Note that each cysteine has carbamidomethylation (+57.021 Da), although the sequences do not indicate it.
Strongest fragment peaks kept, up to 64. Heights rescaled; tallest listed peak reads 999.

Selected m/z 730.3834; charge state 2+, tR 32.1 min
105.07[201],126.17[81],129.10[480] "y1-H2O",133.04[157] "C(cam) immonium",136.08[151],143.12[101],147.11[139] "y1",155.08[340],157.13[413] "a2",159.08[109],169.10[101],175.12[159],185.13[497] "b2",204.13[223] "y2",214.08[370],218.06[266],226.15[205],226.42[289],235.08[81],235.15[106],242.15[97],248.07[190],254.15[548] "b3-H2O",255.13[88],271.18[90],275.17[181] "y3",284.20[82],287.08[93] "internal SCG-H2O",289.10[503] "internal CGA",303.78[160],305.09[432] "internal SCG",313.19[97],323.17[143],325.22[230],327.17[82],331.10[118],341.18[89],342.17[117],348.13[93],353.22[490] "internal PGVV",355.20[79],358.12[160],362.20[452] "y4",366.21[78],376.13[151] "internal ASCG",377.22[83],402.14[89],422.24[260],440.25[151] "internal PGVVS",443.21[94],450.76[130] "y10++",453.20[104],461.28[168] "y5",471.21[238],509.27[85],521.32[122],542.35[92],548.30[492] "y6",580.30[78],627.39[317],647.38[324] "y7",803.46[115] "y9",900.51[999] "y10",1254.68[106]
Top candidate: LASCGAPGVVSVSAGK [confident]
Chemical formula: C61H106N18O21S | Cleavages seen: 10 of 15

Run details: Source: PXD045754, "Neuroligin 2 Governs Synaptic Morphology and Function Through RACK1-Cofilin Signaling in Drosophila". The specimen is from Drosophila melanogaster. Pull-down of protein complexes from Drosophila adult head lysates with GFP-Trap agarose or GST antibody plus Protein A/G agarose; trypsin digestion; LC-MS/MS on Q Exactive; searched against UniProt Drosophila proteins. Recorded for this sample: extract: affinity pull-down. Digested with trypsin. Acquisition details: instrument Q Exactive, fragmentation HCD.